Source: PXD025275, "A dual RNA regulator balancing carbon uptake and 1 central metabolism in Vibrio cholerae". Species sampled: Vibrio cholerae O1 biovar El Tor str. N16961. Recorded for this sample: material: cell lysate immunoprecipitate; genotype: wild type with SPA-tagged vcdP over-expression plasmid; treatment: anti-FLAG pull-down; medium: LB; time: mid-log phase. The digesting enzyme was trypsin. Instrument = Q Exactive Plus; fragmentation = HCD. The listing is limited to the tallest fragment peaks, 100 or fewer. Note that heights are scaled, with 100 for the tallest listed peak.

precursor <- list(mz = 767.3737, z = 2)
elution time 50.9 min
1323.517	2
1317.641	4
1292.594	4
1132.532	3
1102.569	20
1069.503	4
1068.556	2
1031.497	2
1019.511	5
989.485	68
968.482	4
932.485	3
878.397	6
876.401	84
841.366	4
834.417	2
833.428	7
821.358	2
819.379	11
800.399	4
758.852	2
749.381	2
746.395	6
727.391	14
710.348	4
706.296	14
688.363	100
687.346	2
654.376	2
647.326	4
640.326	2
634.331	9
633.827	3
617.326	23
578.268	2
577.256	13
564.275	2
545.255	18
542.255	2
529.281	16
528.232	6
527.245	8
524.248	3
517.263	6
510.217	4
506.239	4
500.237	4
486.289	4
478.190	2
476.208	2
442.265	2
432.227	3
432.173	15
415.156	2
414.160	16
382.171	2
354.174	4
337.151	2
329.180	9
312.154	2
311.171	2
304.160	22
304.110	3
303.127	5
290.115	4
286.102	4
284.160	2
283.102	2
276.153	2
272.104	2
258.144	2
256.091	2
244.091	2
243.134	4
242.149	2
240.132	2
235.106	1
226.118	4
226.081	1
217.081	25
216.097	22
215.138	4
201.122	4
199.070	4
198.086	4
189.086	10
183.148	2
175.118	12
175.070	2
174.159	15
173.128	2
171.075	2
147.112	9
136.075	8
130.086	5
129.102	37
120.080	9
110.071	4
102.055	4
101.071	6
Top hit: SESQIIGLETGDER, probability 99%
PTMs: none; Precursor mass error: +0.7 ppm; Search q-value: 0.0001; Species: Vibrio cholerae; Residues the ladder does not order: S1-E2, G11-D12
What each peak is:
* 101.071 = immonium Q
* 102.055 = immonium E
* 175.118 = y1
* 189.086 = a2
* 198.086 = internal-SQ-H2O
* 199.070 = b2-H2O
* 215.138 = internal-LE-CO
* 216.097 = internal-SQ
* 217.081 = b2
* 242.149 = internal-QI
* 243.134 = internal-LE
* 286.102 = b3-H2O
* 304.110 = b3
* 304.160 = y2
* 311.171 = internal-SQI-H2O
* 329.180 = internal-SQI
* 414.160 = b4-H2O
* 432.173 = b4
* 442.265 = internal-SQII
* 476.208 = y4
* 517.263 = a5
* 527.245 = b5-H2O
* 528.232 = b5-NH3
* 545.255 = b5
* 577.256 = y5
* 640.326 = b6-H2O
* 706.296 = y6
* 758.852 = prec-NH3^2
* 819.379 = y7
* 876.401 = y8
* 989.485 = y9
* 1102.569 = y10